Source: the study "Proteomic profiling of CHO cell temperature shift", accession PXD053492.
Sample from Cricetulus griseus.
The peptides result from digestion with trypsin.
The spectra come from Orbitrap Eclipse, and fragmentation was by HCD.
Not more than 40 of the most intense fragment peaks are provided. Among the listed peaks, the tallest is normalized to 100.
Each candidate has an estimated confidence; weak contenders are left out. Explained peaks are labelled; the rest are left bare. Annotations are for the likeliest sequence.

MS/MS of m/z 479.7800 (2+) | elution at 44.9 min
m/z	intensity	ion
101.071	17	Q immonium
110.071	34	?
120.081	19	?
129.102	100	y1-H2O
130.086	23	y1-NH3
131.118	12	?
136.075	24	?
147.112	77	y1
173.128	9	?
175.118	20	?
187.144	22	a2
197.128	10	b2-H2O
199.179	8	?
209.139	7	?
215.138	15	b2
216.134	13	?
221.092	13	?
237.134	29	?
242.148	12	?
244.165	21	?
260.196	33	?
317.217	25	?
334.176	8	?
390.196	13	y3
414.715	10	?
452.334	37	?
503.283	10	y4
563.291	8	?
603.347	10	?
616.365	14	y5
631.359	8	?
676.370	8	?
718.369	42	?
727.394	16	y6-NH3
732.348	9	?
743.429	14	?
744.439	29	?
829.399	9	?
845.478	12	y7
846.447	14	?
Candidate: LTQLINEK
Conf.: 99%
Other candidates: none
Modifications: none
Chemical formula: C42H75N11O14
Calculated mass: 957.5495 Da
Mass error: -4.2 ppm
Explained intensity: 41%
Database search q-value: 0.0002
Measured neutral mass: 957.545 Da
Residues whose order the peaks leave open: N6-E7